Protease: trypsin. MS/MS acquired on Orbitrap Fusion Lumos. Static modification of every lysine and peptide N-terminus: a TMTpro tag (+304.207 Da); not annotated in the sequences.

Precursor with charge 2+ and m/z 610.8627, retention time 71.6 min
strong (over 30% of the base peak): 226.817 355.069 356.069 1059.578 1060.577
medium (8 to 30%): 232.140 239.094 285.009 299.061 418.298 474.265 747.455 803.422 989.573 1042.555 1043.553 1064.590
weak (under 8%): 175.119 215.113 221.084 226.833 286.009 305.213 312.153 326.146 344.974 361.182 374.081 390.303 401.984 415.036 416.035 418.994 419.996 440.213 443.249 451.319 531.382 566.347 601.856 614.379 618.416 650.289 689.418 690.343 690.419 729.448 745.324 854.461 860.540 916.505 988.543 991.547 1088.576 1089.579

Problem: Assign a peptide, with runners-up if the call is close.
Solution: ILSEIEGR
Assignment confidence: 99%

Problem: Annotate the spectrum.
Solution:
175.119,y1
232.140,y2
361.182,y3
474.265,y4
690.343,y6
803.422,y7
418.298,b1
531.382,b2
618.416,b3
747.455,b4
860.540,b5
989.573,b6
215.113,y2-17
729.448,b4-18
390.303,a1
601.856,parent-18^2
443.249,internal-LSEI
305.213,cleaved tag

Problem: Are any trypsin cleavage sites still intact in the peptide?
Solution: No.

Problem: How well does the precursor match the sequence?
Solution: m/z calculated: 610.8621. Resulting error: +0.9 ppm.